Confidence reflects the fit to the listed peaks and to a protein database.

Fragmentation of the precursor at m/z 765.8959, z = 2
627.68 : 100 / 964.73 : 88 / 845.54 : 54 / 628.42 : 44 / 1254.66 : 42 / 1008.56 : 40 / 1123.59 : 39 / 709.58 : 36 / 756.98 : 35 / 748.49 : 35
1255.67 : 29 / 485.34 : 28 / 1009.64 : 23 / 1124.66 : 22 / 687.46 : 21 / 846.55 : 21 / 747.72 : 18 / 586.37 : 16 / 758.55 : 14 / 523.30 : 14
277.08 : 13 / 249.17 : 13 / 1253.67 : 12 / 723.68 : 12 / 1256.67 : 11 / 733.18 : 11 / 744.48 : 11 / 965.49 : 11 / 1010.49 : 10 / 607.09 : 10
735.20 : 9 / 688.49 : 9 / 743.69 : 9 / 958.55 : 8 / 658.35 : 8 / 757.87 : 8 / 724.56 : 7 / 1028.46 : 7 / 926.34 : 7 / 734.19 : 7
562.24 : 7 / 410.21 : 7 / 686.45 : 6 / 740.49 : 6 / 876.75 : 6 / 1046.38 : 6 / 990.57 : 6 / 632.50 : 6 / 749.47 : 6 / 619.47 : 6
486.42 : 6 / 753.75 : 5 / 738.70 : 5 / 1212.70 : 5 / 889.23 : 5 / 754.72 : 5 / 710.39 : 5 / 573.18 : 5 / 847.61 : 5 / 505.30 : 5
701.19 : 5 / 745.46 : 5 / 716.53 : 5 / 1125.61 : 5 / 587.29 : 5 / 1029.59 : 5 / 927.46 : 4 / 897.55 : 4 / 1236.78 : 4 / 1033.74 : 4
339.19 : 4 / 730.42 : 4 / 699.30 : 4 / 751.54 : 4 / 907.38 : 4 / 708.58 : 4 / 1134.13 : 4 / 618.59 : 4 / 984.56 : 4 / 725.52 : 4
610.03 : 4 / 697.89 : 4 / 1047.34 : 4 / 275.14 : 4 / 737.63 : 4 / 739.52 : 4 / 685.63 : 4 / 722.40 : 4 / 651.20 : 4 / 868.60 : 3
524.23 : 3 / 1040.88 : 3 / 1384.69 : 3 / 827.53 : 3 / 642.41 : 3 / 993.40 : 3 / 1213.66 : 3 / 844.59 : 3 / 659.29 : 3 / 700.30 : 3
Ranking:
- LYMDYSATTPIKK (prob. 99%)
PTMs: none; Theoretical neutral mass: 1529.7800 Da; Intensity explained: 54%; Backbone bonds with an ion: 11 of 12; Protein match: Cysteine desulfurase IscS (iscS2, Q18BE4); Residues: 6-18
Fragment matches: 249.17: a2, 275.14: y2, 277.08: b2, 485.34: y4, 486.42: y4+i, 523.30: b4, 524.23: b4+i, 586.37: y5, 587.29: y5+i, 627.68: y11^2, 658.35: a5, 686.45: b5, 687.46: y6, 688.49: y6+i, 709.58: y12^2, 740.49: y7-H2O, 756.98: precursor-H2O^2, 758.55: y7, 827.53: y8-H2O, 845.54: y8, 846.55: y8+i, 990.57: y9-H2O, 1008.56: y9, 1009.64: y9+i, 1028.46: b9-H2O, 1029.59: b9-H2O+i, 1046.38: b9, 1047.34: b9+i, 1123.59: y10, 1124.66: y10+i, 1254.66: y11, 1255.67: y11+i, 1384.69: b12

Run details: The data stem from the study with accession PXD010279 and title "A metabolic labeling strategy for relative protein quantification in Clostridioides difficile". The sample originates from Clostridioides difficile 630. Protease for the digest: trypsin. The fragmentation method was CID, and the measurements were made on LTQ Orbitrap Velos. Low-resolution MS/MS; allow 0.5 m/z on fragment masses.